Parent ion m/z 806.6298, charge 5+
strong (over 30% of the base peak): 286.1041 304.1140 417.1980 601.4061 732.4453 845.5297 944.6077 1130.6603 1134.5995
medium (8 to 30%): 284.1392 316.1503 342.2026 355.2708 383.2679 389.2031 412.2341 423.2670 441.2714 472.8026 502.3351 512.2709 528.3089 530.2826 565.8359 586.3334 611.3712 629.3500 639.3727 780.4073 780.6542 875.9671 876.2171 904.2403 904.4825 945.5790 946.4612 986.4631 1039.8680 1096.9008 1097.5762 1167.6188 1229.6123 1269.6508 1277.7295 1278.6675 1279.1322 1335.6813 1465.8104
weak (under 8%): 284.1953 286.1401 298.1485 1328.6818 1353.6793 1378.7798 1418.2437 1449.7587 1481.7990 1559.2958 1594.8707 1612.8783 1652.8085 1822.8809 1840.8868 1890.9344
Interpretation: TSDLIVLGLPWKTTEQDLKDYFSTFGEVLMVQVKK [0.99]
Modified residues: none | Formula: C186H294N42O55S | Precursor error: -2.3 ppm | Bonds covered: 16 of 34 | Protein match: TAR DNA-binding protein 43 (Tardbp, Q921F2) | Protein positions: 103-137 | Species: Mus musculus | Order not shown by the fragments: T1-D3, L7-L9, P10-K12, T13-Y21, G26-E27, Q32-K35
Matched peaks:
ion	m/z
b3	304.1140
y7	845.5297
y6	732.4453
y10	1130.6603
b4	417.1980
b3-H2O	286.1041
y5	601.4061
a4	389.2031
y26+++	1039.8680
int(DLI)	342.2026
b5	530.2826
y11	1277.7295
int(IVLG)	383.2679
y4	502.3351
b6	629.3500
int(SDL)	316.1503
int(DLIV)	441.2714
int(PWK)	412.2341
y7++	423.2670
int(PW)	284.1392
y8++	472.8026
y10++	565.8359
b5-H2O	512.2709
y13	1465.8104
y11++	639.3727
y12	1378.7798
y23++	1353.6793
int(LGL)	284.1953
int(GEV)	286.1401
y14	1612.8783
y14-H2O	1594.8707
y26++	1559.2958

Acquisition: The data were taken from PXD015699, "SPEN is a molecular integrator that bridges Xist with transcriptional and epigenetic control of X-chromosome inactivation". Sample: Mus musculus. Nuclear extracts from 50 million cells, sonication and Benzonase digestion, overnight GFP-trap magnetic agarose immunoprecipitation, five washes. Sample details: material: nuclear extract; extract: GFP-trap immunoprecipitate. Digested with trypsin. The mass spectrometer used was Q Exactive HF-X, with HCD as the fragmentation method.